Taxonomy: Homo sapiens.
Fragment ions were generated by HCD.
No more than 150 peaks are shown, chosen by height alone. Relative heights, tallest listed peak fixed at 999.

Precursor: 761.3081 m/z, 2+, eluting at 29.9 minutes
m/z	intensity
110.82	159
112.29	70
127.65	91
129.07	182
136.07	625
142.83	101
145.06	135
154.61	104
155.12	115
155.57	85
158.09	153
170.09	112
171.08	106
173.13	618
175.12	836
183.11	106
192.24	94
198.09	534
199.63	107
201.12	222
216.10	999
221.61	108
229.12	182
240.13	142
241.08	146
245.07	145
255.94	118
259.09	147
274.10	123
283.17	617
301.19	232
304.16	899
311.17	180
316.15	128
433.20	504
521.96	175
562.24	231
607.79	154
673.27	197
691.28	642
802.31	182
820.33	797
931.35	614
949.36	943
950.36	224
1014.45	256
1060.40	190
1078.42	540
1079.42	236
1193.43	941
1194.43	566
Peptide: AGSLDEEEEEEER
Confidence in the match: 0.99
Mass error: -6.4 ppm | Intensity explained: 75% | Bond coverage: 11 of 12 | From protein: EF-hand calcium-binding domain-containing protein 4A (CRACR2B, Q8N4Y2) | Location: 125-137 | Species: Homo sapiens | Observed mass: 1520.602 Da
Fragment assignments: 175.12: y(1), 304.16: y(2), 433.20: y(3), 562.24: y(4), 691.28: y(5), 820.33: y(6), 949.36: y(7), 1078.42: y(8), 1193.43: y(9), 129.07: b(2), 216.10: b(3), 158.09: y(1)-NH3, 931.35: y(7)-H2O, 1060.40: y(8)-H2O, 198.09: b(3)-H2O, 311.17: b(4)-H2O, 145.06: GS internal, 173.13: SL-CO internal, 183.11: SL-H2O internal, 201.12: SL internal, 229.12: LD internal, 241.08: EE-H2O internal, 245.07: DE internal, 259.09: EE internal, 316.15: SLD internal, 950.36: y(7)+i, 1079.42: y(8)+i, 1194.43: y(9)+i